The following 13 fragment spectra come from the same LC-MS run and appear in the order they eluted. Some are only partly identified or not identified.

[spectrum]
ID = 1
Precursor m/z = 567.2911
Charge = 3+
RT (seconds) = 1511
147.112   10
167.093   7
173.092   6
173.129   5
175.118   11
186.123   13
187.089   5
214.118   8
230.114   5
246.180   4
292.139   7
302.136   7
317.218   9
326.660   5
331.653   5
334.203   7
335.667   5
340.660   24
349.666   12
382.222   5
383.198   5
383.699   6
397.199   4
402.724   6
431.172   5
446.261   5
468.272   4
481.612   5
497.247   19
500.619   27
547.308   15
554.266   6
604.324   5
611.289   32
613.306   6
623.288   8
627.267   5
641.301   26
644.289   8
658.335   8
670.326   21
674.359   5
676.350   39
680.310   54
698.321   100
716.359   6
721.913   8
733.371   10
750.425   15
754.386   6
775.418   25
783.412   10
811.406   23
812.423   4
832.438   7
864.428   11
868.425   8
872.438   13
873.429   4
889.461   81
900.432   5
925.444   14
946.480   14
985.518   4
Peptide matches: {"(+57.02)-RPADNSINVETEAVK": 0.70}
Neutral mass: 1698.851 Da
Peaks accounted for: {"147.11": "y1", "246.18": "y2", "317.22": "y3", "446.26": "y4", "547.31": "y5", "676.35": "y6", "775.42": "y7", "889.46": "y8", "382.22": "b3", "497.25": "b4", "611.29": "b5", "698.32": "b6", "349.67": "b6++", "811.41": "b7", "925.44": "b8", "658.34": "y6-H2O", "872.44": "y8-NH3", "985.52": "y9-NH3", "680.31": "b6-H2O", "340.66": "b6-H2O++", "397.20": "b7-H2O++", "670.33": "a6", "783.41": "a7", "186.12": "int. NV-CO", "214.12": "int. NV", "302.14": "int. TEA"}

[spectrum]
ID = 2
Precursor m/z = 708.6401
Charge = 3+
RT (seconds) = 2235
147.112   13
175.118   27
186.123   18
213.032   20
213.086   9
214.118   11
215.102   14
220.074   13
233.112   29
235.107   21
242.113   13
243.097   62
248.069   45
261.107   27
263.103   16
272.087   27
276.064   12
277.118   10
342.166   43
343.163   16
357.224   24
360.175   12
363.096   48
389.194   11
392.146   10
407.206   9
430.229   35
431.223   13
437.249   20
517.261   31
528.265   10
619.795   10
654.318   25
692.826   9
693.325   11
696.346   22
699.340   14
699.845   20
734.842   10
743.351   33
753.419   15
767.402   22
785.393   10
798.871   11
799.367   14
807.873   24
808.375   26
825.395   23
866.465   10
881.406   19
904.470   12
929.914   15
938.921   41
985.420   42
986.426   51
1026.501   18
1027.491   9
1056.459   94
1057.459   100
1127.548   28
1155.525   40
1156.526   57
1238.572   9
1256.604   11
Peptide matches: {"SC(+57.02)DFETEQTC(+57.02)VLHSPE(+57.02)K": 0.70}
Neutral mass: 2122.898 Da
Peaks accounted for: {"147.11": "y1", "430.23": "y3", "517.26": "y4", "654.32": "y5", "767.40": "y6", "866.47": "y7", "1026.50": "y8", "1127.55": "y9", "692.83": "y11++", "743.35": "y12++", "807.87": "y13++", "881.41": "y14++", "938.92": "y15++", "248.07": "b2", "363.10": "b3", "1238.57": "y10-NH3", "619.80": "y10-NH3++", "734.84": "y12-NH3++", "798.87": "y13-H2O++", "799.37": "y13-NH3++", "929.91": "y15-H2O++", "220.07": "a2", "392.15": "int. DFE", "437.25": "int. VLHS", "693.33": "y11++ iso1", "808.38": "y13++ iso1"}

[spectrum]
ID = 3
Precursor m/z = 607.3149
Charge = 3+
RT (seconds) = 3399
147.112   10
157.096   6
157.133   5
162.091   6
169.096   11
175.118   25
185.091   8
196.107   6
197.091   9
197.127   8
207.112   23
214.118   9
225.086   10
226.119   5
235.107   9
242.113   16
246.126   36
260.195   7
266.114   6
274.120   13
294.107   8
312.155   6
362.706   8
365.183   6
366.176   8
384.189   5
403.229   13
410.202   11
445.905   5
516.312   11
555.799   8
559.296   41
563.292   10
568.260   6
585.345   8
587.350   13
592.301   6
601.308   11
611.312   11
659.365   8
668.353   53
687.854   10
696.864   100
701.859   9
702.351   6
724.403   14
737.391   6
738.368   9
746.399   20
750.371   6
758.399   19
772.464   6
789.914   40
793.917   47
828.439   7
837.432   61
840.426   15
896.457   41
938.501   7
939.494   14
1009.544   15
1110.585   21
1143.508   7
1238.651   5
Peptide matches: {"(+57.02)-SPSVGPQTLGDHAILDR": 0.40}
Neutral mass: 1818.923 Da
Peaks accounted for: {"175.12": "y1", "403.23": "y3", "516.31": "y4", "587.35": "y5", "724.40": "y6", "362.71": "y6++", "896.46": "y8", "1009.54": "y9", "1110.59": "y10", "555.80": "y10++", "1238.65": "y11", "668.35": "y12++", "696.86": "y13++", "746.40": "y14++", "789.91": "y15++", "559.30": "y16+++", "242.11": "b2", "611.31": "y11-NH3++", "687.85": "y13-H2O++", "737.39": "y14-H2O++", "410.20": "b4-H2O", "214.12": "a2", "601.31": "p-H2O+++", "157.10": "int. VG", "185.09": "int. PS", "226.12": "int. PQ", "384.19": "int. GPQT"}

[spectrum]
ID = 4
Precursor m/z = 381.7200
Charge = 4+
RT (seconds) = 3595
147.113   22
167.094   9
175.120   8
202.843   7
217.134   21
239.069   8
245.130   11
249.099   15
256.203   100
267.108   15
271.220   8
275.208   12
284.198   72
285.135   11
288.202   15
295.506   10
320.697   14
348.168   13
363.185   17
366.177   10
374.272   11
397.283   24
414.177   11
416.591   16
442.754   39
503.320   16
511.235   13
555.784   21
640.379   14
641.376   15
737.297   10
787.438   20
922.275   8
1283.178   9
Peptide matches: {"(+57.02)-LLLQDPFHEVKK": 0.70}
Neutral mass: 1522.851 Da
Peaks accounted for: {"147.11": "y1", "275.21": "y2", "374.27": "y3", "503.32": "y4", "320.70": "y5++", "787.44": "y6", "442.75": "y7++", "295.51": "y7+++", "284.20": "b2", "397.28": "b3", "640.38": "b5", "555.78": "y9-NH3++", "256.20": "a2", "217.13": "int. PF-CO", "245.13": "int. PF", "249.10": "int. HE-H2O", "267.11": "int. HE", "285.14": "int. FH", "348.17": "int. HEV-H2O", "366.18": "int. HEV", "414.18": "int. FHE", "511.24": "int. PFHE"}

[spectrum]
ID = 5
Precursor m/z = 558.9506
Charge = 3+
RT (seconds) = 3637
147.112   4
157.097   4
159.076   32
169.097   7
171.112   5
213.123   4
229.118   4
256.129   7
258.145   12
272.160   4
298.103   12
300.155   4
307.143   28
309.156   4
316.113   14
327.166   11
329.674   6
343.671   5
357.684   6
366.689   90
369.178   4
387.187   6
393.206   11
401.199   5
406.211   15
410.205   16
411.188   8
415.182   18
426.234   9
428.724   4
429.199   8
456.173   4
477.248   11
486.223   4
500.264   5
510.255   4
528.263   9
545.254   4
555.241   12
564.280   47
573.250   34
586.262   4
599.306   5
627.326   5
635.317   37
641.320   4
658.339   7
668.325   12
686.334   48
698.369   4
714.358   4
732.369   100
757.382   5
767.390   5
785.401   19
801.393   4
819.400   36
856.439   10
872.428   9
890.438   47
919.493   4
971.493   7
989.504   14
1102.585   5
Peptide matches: {"SAVEE(+57.02)IVASPASAVC(+57.02)K": 0.75}
Neutral mass: 1673.830 Da
Peaks accounted for: {"147.11": "y1", "307.14": "y2", "406.21": "y3", "477.25": "y4", "564.28": "y5", "635.32": "y6", "732.37": "y7", "366.69": "y7++", "819.40": "y8", "410.21": "y8++", "890.44": "y9", "989.50": "y10", "1102.59": "y11", "159.08": "b2", "258.15": "b3", "387.19": "b4", "573.25": "b5", "686.33": "b6", "785.40": "b7", "856.44": "b8", "309.16": "y6-H2O++", "714.36": "y7-H2O", "357.68": "y7-H2O++", "801.39": "y8-H2O", "401.20": "y8-H2O++", "872.43": "y9-H2O", "971.49": "y10-H2O", "369.18": "b4-H2O", "555.24": "b5-H2O", "668.33": "b6-H2O", "767.39": "b7-H2O", "545.25": "a5", "658.34": "a6", "169.10": "int. PA", "171.11": "int. AV", "229.12": "int. VE", "256.13": "int. ASP", "272.16": "int. E(+57.02)I-CO", "298.10": "int. EE(+57.02)-H2O", "300.16": "int. E(+57.02)I", "316.11": "int. EE(+57.02)", "327.17": "int. ASPA", "411.19": "int. EE(+57.02)I-H2O", "415.18": "int. VEE(+57.02)", "426.23": "int. PASAV", "429.20": "int. EE(+57.02)I", "528.26": "int. VEE(+57.02)I", "586.26": "int. PASAVC(+57.02)"}

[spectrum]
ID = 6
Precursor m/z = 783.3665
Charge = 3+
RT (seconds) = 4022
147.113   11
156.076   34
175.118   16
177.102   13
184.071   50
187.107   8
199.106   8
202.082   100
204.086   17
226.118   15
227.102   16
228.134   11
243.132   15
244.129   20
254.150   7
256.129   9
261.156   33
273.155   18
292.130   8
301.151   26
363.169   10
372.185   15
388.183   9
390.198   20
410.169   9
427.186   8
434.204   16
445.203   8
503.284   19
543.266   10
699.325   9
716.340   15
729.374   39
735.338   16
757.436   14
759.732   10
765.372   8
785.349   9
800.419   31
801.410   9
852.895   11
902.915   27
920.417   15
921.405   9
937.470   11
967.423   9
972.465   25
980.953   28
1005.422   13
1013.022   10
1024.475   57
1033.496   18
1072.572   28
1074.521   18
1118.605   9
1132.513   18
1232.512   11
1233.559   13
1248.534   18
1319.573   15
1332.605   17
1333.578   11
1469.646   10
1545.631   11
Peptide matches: {"(+57.02)-SGVSGVTSFHSIC(+57.02)GDAPEIENK": 0.75}
Neutral mass: 2347.078 Da
Peaks accounted for: {"147.11": "y1", "261.16": "y2", "390.20": "y3", "503.28": "y4", "729.37": "y6", "800.42": "y7", "972.47": "y9", "1332.61": "y12", "735.34": "y13++", "902.92": "y16++", "980.95": "y18++", "1024.48": "y19++", "716.34": "y20+++", "202.08": "b2", "301.15": "b3", "388.18": "b4", "445.20": "b5", "244.13": "y2-NH3", "372.19": "y3-H2O", "184.07": "b2-H2O", "273.16": "a3", "187.11": "int. VS", "199.11": "int. PE-CO", "227.10": "int. PE", "243.13": "int. EI"}

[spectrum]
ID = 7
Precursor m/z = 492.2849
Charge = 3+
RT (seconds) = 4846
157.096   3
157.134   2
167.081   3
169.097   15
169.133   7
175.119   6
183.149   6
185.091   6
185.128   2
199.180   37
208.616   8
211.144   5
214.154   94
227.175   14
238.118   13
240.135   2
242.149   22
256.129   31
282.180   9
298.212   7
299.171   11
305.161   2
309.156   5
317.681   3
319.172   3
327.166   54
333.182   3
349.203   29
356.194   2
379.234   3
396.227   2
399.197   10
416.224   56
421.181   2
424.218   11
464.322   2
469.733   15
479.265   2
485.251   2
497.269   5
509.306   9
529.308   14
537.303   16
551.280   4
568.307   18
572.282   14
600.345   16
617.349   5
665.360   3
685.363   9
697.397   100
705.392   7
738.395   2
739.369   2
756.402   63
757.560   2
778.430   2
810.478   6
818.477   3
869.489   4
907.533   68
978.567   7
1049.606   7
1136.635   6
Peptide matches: {"(+57.02)-AIPSAAPLPALPGSR": 0.45}
Neutral mass: 1473.833 Da
Peaks accounted for: {"175.12": "y1", "319.17": "y3", "416.22": "y4", "208.62": "y4++", "529.31": "y5", "600.35": "y6", "697.40": "y7", "349.20": "y7++", "810.48": "y8", "907.53": "y9", "978.57": "y10", "1049.61": "y11", "1136.64": "y12", "617.35": "y13++", "242.15": "b2", "497.27": "b5", "568.31": "b6", "665.36": "b7", "399.20": "y4-NH3", "479.27": "b5-H2O", "214.15": "a2", "157.10": "int. PS-CO", "157.13": "int. AL-CO", "167.08": "int. PS-H2O", "169.10": "int. AP", "183.15": "int. IP-CO", "185.09": "int. PS", "185.13": "int. AL", "211.14": "int. IP", "238.12": "int. PSA-H2O", "240.14": "int. AAP", "256.13": "int. PSA", "282.18": "int. APL", "327.17": "int. PSAA", "379.23": "int. APLP", "424.22": "int. PSAAP", "537.30": "int. PSAAPL"}

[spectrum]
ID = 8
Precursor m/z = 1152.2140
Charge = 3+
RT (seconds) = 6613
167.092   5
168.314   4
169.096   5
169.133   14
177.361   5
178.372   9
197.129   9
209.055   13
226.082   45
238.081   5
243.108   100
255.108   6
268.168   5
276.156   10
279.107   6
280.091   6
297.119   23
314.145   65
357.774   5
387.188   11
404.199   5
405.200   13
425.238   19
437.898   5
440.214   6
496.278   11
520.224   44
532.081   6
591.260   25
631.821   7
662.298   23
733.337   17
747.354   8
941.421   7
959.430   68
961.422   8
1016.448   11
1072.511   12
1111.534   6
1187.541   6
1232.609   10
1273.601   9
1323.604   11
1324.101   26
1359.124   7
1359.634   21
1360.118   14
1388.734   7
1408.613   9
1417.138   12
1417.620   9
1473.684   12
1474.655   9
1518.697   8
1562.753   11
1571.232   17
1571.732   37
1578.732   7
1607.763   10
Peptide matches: {"NQAPVLDAPFANH(+57.02)LGNGYSASSNLPEAAADEEK": 0.30}
Neutral mass: 3453.620 Da
Peaks accounted for: {"276.16": "y2", "405.20": "y3", "520.22": "y4", "591.26": "y5", "662.30": "y6", "733.34": "y7", "959.43": "y9", "1072.51": "y10", "1518.70": "y15", "1323.60": "y25++", "1359.12": "y26++", "1571.23": "y30++", "243.11": "b2", "314.15": "b3", "387.19": "y3-H2O", "941.42": "y9-H2O", "226.08": "b2-NH3", "297.12": "b3-NH3", "169.10": "int. AP", "169.13": "int. PV-CO", "197.13": "int. PV", "268.17": "int. APV", "425.24": "int. PVLD", "440.21": "int. PEAAA", "496.28": "int. PVLDA", "1324.10": "y25++ iso1", "1359.63": "y26++ iso1", "1571.73": "y30++ iso1"}

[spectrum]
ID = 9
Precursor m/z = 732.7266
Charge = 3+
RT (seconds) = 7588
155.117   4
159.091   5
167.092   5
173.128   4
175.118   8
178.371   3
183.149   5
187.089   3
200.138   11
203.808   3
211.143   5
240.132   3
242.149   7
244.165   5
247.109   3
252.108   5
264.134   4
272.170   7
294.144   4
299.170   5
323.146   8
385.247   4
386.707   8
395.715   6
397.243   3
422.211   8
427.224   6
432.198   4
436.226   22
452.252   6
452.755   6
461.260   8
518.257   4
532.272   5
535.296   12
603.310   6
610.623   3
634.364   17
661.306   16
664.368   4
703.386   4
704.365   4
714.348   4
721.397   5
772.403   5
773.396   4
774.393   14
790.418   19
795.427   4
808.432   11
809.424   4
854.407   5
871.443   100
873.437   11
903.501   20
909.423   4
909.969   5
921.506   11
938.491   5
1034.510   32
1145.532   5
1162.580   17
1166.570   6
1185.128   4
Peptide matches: {"(+57.02)-GHAVLVSSLLQYPLTQC(+57.02)PR": 0.60, "GH(+57.02)AVLVSSLLQYPLTQC(+57.02)PR": 0.15}
The peaks do not settle the modification site.
Neutral mass: 2195.158 Da
Peaks accounted for, assuming the first: {"175.12": "y1", "272.17": "y2", "432.20": "y3", "661.31": "y5", "774.39": "y6", "871.44": "y7", "436.23": "y7++", "1034.51": "y8", "1162.58": "y9", "252.11": "b2", "323.15": "b3", "422.21": "b4", "535.30": "b5", "634.36": "b6", "721.40": "b7", "808.43": "b8", "921.51": "b9", "461.26": "b9++", "854.41": "y7-NH3", "427.22": "y7-H2O++", "1145.53": "y9-NH3", "773.40": "y13-NH3++", "703.39": "b7-H2O", "790.42": "b8-H2O", "395.72": "b8-H2O++", "903.50": "b9-H2O", "452.25": "b9-H2O++", "183.15": "int. PL-CO", "211.14": "int. PL", "242.15": "int. LQ", "452.76": "b9-H2O++ iso1"}

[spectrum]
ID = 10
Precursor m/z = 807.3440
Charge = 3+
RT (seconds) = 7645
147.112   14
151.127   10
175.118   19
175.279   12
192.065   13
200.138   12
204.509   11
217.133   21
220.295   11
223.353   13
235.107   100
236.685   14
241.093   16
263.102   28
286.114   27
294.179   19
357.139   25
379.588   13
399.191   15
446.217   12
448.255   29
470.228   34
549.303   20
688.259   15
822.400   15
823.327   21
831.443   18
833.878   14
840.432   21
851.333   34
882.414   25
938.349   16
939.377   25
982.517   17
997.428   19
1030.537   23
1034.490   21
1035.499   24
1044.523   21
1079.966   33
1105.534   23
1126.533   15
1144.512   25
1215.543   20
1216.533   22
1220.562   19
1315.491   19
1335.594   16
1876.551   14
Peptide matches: {"DFSGSHGYSFDDAD(-18.01)PFGSTGPFK": 0.65, "DFSGSHGYSFDDADPFGS(-18.01)TGPFK": 0.15}
The peaks do not settle the modification site.
Neutral mass: 2419.010 Da
Peaks accounted for, assuming the first: {"147.11": "y1", "294.18": "y2", "448.26": "y4", "549.30": "y5", "840.43": "y8", "1034.49": "y10", "1105.53": "y11", "1220.56": "y12", "1335.59": "y13", "263.10": "b2", "688.26": "b7", "851.33": "b8", "938.35": "b9", "1315.49": "b12", "822.40": "y8-H2O", "235.11": "a2", "1035.50": "y10 iso1"}

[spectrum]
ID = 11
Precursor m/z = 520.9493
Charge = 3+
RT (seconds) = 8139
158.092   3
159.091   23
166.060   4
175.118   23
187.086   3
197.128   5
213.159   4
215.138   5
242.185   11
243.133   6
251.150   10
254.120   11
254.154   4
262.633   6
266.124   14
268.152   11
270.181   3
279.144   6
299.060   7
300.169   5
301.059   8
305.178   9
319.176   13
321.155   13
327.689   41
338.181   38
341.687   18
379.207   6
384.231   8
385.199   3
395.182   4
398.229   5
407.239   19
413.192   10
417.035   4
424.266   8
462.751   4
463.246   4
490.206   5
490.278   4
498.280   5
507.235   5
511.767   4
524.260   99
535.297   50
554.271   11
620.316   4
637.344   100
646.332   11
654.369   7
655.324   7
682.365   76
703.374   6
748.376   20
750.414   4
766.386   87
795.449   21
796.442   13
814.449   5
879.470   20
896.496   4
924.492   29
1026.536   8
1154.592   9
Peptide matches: {"(+57.02)-VIHQFLELWYR": 0.65}
Neutral mass: 1559.826 Da
Peaks accounted for: {"175.12": "y1", "338.18": "y2", "524.26": "y3", "262.63": "y3++", "637.34": "y4", "319.18": "y4++", "766.39": "y5", "879.47": "y6", "1026.54": "y7", "1154.59": "y8", "646.33": "y9++", "270.18": "b2", "407.24": "b3", "535.30": "b4", "268.15": "b4++", "682.37": "b5", "341.69": "b5++", "795.45": "b6", "398.23": "b6++", "924.49": "b7", "462.75": "b7++", "158.09": "y1-NH3", "321.16": "y2-NH3", "507.24": "y3-NH3", "254.12": "y3-NH3++", "620.32": "y4-NH3", "748.38": "y5-H2O", "242.19": "a2", "654.37": "a5", "896.50": "a7", "215.14": "int. LE-CO", "243.13": "int. LE", "251.15": "int. IH", "266.12": "int. HQ", "300.17": "int. LW", "379.21": "int. IHQ", "413.19": "int. HQF", "159.09": "imm(W)"}

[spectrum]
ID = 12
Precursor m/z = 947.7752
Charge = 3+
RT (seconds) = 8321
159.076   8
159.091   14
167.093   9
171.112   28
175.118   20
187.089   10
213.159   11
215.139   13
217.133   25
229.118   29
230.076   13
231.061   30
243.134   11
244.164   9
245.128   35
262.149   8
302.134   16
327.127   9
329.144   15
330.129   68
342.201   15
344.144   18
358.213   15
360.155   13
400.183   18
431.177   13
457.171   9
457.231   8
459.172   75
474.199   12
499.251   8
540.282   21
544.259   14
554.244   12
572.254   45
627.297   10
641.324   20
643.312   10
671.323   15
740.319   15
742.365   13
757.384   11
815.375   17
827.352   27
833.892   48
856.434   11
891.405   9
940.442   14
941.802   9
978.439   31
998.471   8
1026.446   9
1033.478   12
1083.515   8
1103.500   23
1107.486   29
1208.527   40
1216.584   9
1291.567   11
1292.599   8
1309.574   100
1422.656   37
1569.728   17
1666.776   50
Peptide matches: {"VGWSDEVSPGNGFQYIYLSSEDYAR isolated at M+2": 0.85, "VGWSDEVSPGN(+0.98)GFQYIYLSSEDYAR isolated at M+1": 0.05}
Either deamidation, or the instrument picked a heavier isotope.
Protein's organism: Arabidopsis thaliana
Neutral mass: 2840.304 Da (M+2 peak)
Peaks accounted for, assuming the first: {"175.12": "y1", "740.32": "y6", "827.35": "y7", "940.44": "y8", "1103.50": "y9", "1216.58": "y10", "1083.52": "y19++", "159.09": "imm(W)"}

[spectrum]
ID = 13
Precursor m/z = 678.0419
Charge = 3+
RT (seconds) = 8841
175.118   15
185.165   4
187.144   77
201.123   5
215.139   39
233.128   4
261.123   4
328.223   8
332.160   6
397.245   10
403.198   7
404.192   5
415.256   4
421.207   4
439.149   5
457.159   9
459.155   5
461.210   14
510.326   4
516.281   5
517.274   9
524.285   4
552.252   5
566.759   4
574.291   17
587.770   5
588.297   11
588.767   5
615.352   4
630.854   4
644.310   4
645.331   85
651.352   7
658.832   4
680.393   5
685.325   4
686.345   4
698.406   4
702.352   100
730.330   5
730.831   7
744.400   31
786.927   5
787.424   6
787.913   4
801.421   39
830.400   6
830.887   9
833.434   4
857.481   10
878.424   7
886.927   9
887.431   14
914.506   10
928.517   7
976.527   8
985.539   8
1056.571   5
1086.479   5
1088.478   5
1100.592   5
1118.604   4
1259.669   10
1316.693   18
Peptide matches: {"TILSISTPYAALVGALND(+57.02)R": 0.75}
Neutral mass: 2031.104 Da
Peaks accounted for: {"175.12": "y1", "461.21": "y3", "574.29": "y4", "645.33": "y5", "702.35": "y6", "801.42": "y7", "914.51": "y8", "985.54": "y9", "1056.57": "y10", "1316.69": "y12", "215.14": "b2", "328.22": "b3", "415.26": "b4", "976.53": "b9", "1118.60": "b11", "685.33": "y6-NH3", "397.25": "b4-H2O", "510.33": "b5-H2O", "698.41": "b7-H2O", "1100.59": "b11-H2O", "187.14": "a2", "201.12": "int. LS", "233.13": "int. PY-CO", "261.12": "int. PY", "332.16": "int. PYA", "403.20": "int. PYAA", "516.28": "int. PYAAL", "615.35": "int. PYAALV"}

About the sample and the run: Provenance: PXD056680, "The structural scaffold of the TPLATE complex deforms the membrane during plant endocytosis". This one is from Arabidopsis thaliana. Purified TPLATE complex crosslinked with DSSO in solution, reduced, alkylated, Trypsin/LysC digested; nanoLC on 50 cm μPAC C18 column, Orbitrap Fusion Lumos data-dependent acquisition with stepped HCD. Proteins were subjected to digestion with trypsin.